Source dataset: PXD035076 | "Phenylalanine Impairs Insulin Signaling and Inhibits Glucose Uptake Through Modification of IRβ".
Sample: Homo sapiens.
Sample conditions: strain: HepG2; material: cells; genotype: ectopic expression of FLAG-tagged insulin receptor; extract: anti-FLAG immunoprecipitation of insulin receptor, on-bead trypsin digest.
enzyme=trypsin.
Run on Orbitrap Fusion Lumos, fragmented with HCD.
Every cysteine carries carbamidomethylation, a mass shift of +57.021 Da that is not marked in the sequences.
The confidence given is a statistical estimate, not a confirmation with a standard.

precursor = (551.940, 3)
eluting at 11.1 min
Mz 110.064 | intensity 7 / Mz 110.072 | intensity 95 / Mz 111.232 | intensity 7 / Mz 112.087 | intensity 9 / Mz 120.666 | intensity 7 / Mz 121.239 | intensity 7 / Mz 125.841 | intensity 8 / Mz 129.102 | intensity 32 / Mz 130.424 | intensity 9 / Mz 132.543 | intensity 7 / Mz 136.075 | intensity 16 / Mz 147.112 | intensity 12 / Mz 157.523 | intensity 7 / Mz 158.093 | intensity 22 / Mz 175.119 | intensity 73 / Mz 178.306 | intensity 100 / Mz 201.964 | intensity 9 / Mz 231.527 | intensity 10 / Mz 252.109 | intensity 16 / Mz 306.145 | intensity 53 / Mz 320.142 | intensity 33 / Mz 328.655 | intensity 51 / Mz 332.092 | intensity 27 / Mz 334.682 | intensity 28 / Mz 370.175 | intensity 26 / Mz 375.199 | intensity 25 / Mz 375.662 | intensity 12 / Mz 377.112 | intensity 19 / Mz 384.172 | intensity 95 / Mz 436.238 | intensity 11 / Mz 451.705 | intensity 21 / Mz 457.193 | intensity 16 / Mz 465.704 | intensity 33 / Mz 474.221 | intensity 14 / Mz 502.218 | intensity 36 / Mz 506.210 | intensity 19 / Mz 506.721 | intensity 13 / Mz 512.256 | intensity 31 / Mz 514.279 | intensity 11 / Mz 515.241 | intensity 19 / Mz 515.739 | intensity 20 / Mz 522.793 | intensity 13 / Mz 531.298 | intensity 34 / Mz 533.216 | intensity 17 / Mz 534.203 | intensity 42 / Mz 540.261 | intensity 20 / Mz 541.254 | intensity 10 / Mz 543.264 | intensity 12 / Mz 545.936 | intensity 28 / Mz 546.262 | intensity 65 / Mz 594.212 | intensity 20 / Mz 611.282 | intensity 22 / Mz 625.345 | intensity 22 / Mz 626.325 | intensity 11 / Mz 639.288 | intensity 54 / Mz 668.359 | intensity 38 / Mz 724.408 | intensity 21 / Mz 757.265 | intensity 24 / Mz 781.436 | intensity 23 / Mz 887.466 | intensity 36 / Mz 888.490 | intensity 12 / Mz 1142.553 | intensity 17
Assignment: RQGCHQYVIHNNK
Conf.: 0.99
Close rivals: nothing close
Modified residues: only the fixed ones
Elemental formula: C69H108N26O20S
Share of listed intensity explained: 49%
Protein: Insulin receptor (INSR, P06213)
Protein positions: 298-310
Species: Homo sapiens
Observed mass: 1652.798 Da
Assigned peaks: 110.072 -> immonium H, 112.087 -> immonium R-NH3, 129.102 -> y1-H2O, 136.075 -> immonium Y, 147.112 -> y1, 252.109 -> internal-HN, 320.142 -> b5++, 375.199 -> y3, 375.662 -> b6-NH3++, 384.172 -> b6++, 457.193 -> b7-NH3++, 465.704 -> b7++, 474.221 -> a4, 502.218 -> b4, 506.721 -> b8-NH3++, 512.256 -> y4, 515.241 -> b8++, 515.739 -> b8++ isotope, 545.936 -> precursor-H2O+++, 546.262 -> precursor-NH3+++, 611.282 -> a5, 625.345 -> y5, 639.288 -> b5, 724.408 -> y6, 887.466 -> y7, 1142.553 -> b9